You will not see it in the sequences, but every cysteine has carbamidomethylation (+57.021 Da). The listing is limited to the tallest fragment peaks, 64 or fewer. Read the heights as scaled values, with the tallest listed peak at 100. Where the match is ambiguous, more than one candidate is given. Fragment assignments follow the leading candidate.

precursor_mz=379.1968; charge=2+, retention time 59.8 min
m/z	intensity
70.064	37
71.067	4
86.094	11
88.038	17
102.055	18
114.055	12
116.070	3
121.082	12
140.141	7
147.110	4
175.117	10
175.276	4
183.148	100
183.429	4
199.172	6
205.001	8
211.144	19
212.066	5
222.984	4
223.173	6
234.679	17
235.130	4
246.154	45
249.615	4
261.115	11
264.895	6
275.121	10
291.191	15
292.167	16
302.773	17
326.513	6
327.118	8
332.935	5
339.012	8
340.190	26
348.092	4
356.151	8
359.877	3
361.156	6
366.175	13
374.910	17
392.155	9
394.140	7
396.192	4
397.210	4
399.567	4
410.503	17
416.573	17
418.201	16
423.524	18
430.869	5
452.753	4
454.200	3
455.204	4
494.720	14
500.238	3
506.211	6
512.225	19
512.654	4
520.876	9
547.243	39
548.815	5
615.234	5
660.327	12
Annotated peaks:
175.117: y1 +R
246.154: y2 +A
418.201: y4 +GD
547.243: y5 +E
660.327: y6 +I
211.144: b2 +PI
397.210: b4 +EG
512.225: b5 +D
183.148: a2
70.064: P immonium
86.094: L/I immonium
88.038: D immonium
102.055: E immonium
71.067: P immonium isotope
Peptide: PIEGDAR
Estimated probability: 0.99
Modifications: none
Formula: C31H52N10O12
Error: +3.2 ppm
Bond coverage: 6 of 6
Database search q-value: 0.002
Taxon: Haloferax mediterranei

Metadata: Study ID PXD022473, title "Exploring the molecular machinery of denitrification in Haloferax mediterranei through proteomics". Sample source (organism): Haloferax mediterranei ATCC 33500. Experimental condition: strain: R-4 (ATCC 33500); material: membrane fraction (detergent micelles); genotype: wild type; treatment: anaerobic with 50 mM nitrate (denitrifying); time: 6 days anaerobic incubation; medium: 20% salt water with 0.5% yeast extract; extract: Triton X-100 solubilised membrane proteins; method: reversed-phase peptide LC, positive ESI QTOF, Auto MS/MS. Digestion: trypsin. Fragment ions were generated by CID.